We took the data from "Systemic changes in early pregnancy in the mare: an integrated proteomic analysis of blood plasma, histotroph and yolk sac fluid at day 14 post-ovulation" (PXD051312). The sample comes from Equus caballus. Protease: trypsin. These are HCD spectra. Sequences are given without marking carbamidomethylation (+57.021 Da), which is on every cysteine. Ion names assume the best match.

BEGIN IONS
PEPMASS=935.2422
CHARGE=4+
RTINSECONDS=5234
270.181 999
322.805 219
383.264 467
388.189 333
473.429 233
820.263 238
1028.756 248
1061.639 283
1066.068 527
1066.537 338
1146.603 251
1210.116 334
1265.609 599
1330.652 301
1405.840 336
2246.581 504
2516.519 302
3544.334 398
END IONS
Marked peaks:
270.181 → b3
1265.609 → y21-NH3++
1066.068 → y18++
383.264 → b4
1066.537 → y9
1210.116 → y20++
1330.652 → y22++
Candidate: GLVLVAFSQYLQQCPFEDHVKLVN(+0.98)EVTEFAKK
Reliability: about even